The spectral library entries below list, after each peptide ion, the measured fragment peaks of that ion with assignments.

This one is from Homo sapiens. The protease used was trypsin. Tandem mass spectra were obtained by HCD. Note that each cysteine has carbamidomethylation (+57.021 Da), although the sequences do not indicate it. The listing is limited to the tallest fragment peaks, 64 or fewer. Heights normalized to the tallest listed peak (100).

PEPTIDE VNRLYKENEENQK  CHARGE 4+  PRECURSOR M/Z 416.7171
890.38 4 y(7), 761.34 7 y(6), 709.84 6, 701.33 5, 675.40 11, 654.32 5,
647.28 6, 646.38 13, 645.81 6, 637.30 5, 630.28 4 y(5)-NH3, 629.30 5,
591.28 4 y(9) 2+, 588.79 5, 579.78 4, 573.80 5 b(9) 2+, 564.33 7, 547.30 27 internal NRLY,
525.92 5, 522.60 100 y(12) 3+ isotope, 522.26 79 y(12) 3+, 520.25 4, 518.26 15 y(4), 516.59 42,
516.26 23, 510.92 15, 510.59 11, 510.26 10, 509.28 8 b(8) 2+, 504.91 5,
501.76 5, 501.23 9 y(4)-NH3, 500.25 9 y(4)-H2O, 498.91 5, 484.58 7 y(11) 3+ isotope, 484.25 6 y(11) 3+,
483.30 4 b(4), 483.22 4, 460.24 4, 452.26 6 b(7) 2+, 443.75 4, 402.72 11,
393.72 6, 389.22 24 y(3), 384.24 7 internal NRL, 372.19 7 y(3)-NH3, 370.22 7 b(3), 356.24 4,
355.16 5, 309.69 6, 271.15 7, 258.14 16 y(2)-NH3, 257.16 5 y(2)-H2O, 254.13 6,
244.09 5, 243.11 6, 240.13 7, 226.08 10, 195.11 5 y(3) 2+, 175.12 13,
147.11 9 y(1), 136.08 10 Imm-Y, 130.09 9 y(1)-NH3, 129.10 35 y(1)-H2O
Match probability: 0.99

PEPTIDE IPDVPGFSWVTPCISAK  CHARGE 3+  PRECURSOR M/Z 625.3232
1061.54 4 y(9), 999.50 17 b(9), 981.49 6 b(9)-H2O, 972.51 4, 971.49 5 a(9), 875.47 29 y(8),
857.45 4, 813.41 18 b(8), 809.40 6, 795.41 21 b(8)-H2O, 776.40 75 y(7), 758.39 4 y(7)-H2O,
744.88 5, 732.37 5, 726.38 12 b(7), 716.36 6 y(13)-H2O 2+, 700.33 4, 698.38 4 a(7),
688.34 7, 675.35 96 y(6), 657.34 4 y(6)-H2O, 613.30 8 internal PDVPGF, 609.32 4, 579.31 11 b(6),
578.30 12 y(5), 575.26 9 internal PGFSW, 557.25 5, 547.26 4, 529.24 4 internal PCISA, 484.25 4 internal WVTP,
472.22 5 internal TPCI, 458.21 5 internal VTPC, 425.24 17 b(4), 418.27 10 y(4), 397.24 9 a(4), 389.18 7 internal PGFS,
388.70 12 y(7) 2+, 371.17 20 internal PCI, 359.14 4 internal TPC, 338.18 38 y(6) 2+, 326.17 11 b(3), 312.16 20 internal PDV,
305.18 17 y(3), 302.15 10 internal PGF, 280.17 4, 274.12 11 internal SW, 258.16 6, 258.09 13 internal PC,
246.12 7 internal SW-CO, 213.09 17 internal PD, 201.12 9 y(2)-NH3, 187.09 12, 183.15 4 a(2), 173.13 5,
159.09 100 Imm-W, 155.08 6 internal PG, 147.11 10 y(1), 136.08 5, 133.04 6 Imm-C(cam), 132.08 8,
130.09 5 y(1)-NH3, 130.07 34, 129.10 9 y(1)-H2O, 120.08 21 Imm-F
Match probability: 0.99

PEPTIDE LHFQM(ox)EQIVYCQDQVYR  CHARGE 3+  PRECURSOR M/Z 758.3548
1230.55 26 y(9), 1142.57 11 b(9), 1131.49 85 y(8), 1110.49 25, 1043.50 33 b(8), 1015.50 8 a(8),
979.50 11 b(8)-CH4SO, 968.42 64 y(7), 930.41 70 b(7), 866.41 16 b(7)-CH4SO, 819.38 11, 808.39 48 y(6),
802.35 24 b(6), 791.37 14 y(6)-NH3, 680.34 36 y(5), 673.31 21 b(5), 565.31 57 y(4), 548.28 11 y(4)-NH3,
526.28 24 b(4), 465.71 19 b(7) 2+, 462.27 24, 457.20 8 b(7)-NH3 2+, 437.25 16 y(3), 433.71 12,
410.19 15, 405.14 13 internal QM(ox)E, 404.12 8 internal CQD, 401.68 24 b(6) 2+, 398.22 19 b(3), 393.17 8 b(6)-NH3 2+,
369.68 9, 359.03 9, 338.18 33 y(2), 337.16 9 b(5) 2+, 324.10 13 internal YC, 321.16 9 y(2)-NH3,
302.15 15, 299.06 13, 289.10 10 internal CQ, 274.15 55, 251.15 33 b(2), 244.09 10 internal QD,
240.10 10, 235.14 12, 234.12 9, 229.10 19, 197.13 10, 186.09 8,
185.16 10, 181.10 23, 178.06 7, 175.12 43 y(1), 173.13 8, 158.09 8 y(1)-NH3,
147.11 11, 136.08 100 Imm-Y, 133.04 17 Imm-C(cam), 130.09 8, 129.10 30, 129.07 12,
120.08 23 Imm-F, 110.07 20 Imm-H, 102.06 12 Imm-E, 101.07 22 Imm-Q
Match probability: 0.99

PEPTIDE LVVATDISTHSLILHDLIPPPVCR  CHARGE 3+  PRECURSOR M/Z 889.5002
1349.76 4, 1348.73 6, 1228.16 10, 1227.63 8, 1204.62 6, 1203.63 10 y(10),
1178.62 11 y(21) 2+ isotope, 1178.12 7 y(21) 2+, 1142.60 9 y(20) 2+, 1138.61 8, 1124.58 4 b(11), 1107.54 7,
1092.58 6, 1066.57 14 y(9), 1065.59 7, 1034.54 6, 978.51 9, 972.05 7,
951.53 9 y(8), 915.51 12 b(17) 2+ isotope, 915.01 10 b(17) 2+, 891.44 13, 882.46 6, 880.45 9,
879.93 9, 859.46 10, 858.48 15 b(16) 2+, 838.47 10 y(7), 759.41 8, 752.39 8,
738.35 6, 725.37 100 y(6), 722.36 8, 720.86 9, 708.34 6 y(6)-NH3, 675.39 13,
674.88 10, 628.32 7 y(5), 560.28 7, 559.95 6, 531.27 5 y(4), 366.18 7 internal LHD,
363.19 11 y(6) 2+, 312.23 10 b(3), 251.15 23 internal LH, 239.11 7 internal TH, 223.16 13 internal LH-CO, 213.16 33 b(2),
211.14 7 internal IP, 210.02 10, 185.16 25 a(2), 185.13 7, 183.15 8 internal IP-CO, 175.12 8 y(1),
159.09 6, 157.13 6, 155.13 7, 148.95 9, 137.12 8, 136.08 26,
129.10 4, 120.08 27, 110.07 89 Imm-H, 101.07 9
Match probability: 0.90